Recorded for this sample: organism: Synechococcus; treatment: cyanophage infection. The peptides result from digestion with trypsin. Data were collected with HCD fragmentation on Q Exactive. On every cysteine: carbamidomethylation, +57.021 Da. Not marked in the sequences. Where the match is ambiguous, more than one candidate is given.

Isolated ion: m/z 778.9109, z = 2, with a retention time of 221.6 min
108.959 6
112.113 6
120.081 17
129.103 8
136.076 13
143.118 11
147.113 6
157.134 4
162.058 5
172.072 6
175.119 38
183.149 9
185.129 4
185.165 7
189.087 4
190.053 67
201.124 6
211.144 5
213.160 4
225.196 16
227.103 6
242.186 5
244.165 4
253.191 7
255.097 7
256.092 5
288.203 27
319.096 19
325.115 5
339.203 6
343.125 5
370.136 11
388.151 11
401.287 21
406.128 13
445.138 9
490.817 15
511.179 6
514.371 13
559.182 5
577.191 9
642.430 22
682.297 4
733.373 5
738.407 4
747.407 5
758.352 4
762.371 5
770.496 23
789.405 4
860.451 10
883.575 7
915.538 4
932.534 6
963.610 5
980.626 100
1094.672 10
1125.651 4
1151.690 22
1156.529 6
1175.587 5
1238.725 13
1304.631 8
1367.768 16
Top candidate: (ac)-M(ox)ESGNPLQQLLLR
Match probability: 99%
PTMs: acetylation on the N-terminus and oxidation on M1 | Chemical formula: C66H113N19O22S | Monoisotopic mass: 1555.8028 Da | Cleavages seen: 12 of 12 | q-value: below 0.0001 | Observed mass: 1555.807 Da
Ion assignments:
108.959 6 ?
112.113 6 ?
120.081 17 ?
129.103 8 ?
136.076 13 ?
143.118 11 ?
147.113 6 ?
157.134 4 ?
162.058 5 a1
172.072 6 int GN
175.119 38 y1
183.149 9 int PL-CO
185.129 4 ?
185.165 7 ?
189.087 4 ?
190.053 67 b1
201.124 6 ?
211.144 5 int PL
213.160 4 ?
225.196 16 ?
227.103 6 ?
242.186 5 ?
244.165 4 ?
253.191 7 ?
255.097 7 b2-CH4SO
256.092 5 ?
288.203 27 y2
319.096 19 b2
325.115 5 ?
339.203 6 int PLQ
343.125 5 ?
370.136 11 ?
388.151 11 ?
401.287 21 y3
406.128 13 b3
445.138 9 b4-H2O
490.817 15 y8^2
511.179 6 ?
514.371 13 y4
559.182 5 b5-H2O
577.191 9 b5
642.430 22 y5
682.297 4 ?
733.373 5 ?
738.407 4 ?
747.407 5 ?
758.352 4 ?
762.371 5 ?
770.496 23 y6
789.405 4 ?
860.451 10 ?
883.575 7 y7
915.538 4 ?
932.534 6 ?
963.610 5 ?
980.626 100 y8
1094.672 10 y9
1125.651 4 ?
1151.690 22 y10
1156.529 6 b10
1175.587 5 ?
1238.725 13 y11
1304.631 8 ?
1367.768 16 y12